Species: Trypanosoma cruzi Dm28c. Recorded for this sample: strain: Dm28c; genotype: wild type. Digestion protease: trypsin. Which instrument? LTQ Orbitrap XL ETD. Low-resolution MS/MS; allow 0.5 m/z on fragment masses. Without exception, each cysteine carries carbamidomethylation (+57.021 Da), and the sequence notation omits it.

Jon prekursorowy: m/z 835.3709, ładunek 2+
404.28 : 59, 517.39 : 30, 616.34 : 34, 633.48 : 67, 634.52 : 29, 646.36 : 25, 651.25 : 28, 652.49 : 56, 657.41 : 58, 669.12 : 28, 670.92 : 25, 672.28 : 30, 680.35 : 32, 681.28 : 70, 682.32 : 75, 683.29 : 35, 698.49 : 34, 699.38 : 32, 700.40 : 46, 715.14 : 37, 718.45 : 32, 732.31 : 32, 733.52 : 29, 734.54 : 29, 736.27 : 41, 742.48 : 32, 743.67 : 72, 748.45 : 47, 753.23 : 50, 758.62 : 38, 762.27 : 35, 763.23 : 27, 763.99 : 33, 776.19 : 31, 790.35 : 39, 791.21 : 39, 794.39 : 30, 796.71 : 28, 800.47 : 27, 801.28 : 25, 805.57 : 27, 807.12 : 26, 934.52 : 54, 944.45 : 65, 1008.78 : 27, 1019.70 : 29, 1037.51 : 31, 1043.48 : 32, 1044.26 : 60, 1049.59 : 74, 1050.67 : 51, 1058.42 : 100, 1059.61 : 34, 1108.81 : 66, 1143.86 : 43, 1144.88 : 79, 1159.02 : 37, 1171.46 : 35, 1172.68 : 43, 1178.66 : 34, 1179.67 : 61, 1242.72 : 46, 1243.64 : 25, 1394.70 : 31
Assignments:
| m/z | ion |
|---|---|
| 404.28 | y3 |
| 633.48 | y5 |
| 732.31 | y6 |
| 934.52 | y8 |
| 1049.59 | y9 |
| 1178.66 | y10 |
| 1394.70 | y12 |
| 807.12 | y14^2 |
| 736.27 | b7 |
| 1037.51 | b10 |
| 634.52 | y5 isotope |
| 1050.67 | y9 isotope |
Likeliest peptide: GFASEEDSDVTQWAK
P(correct): 99%
Formula: C72H104N18O28 | Precursor error: +0.3 ppm | Protein: Flagellar radial spoke component (TCDM_07764, V5BDZ5) | Protein positions: 392-406 | Taxon: Trypanosoma cruzi | Observed mass: 1668.727 Da | Residues whose order the peaks leave open: F2-A3, S4-E5, S8-D9, T11-Q12, W13-K15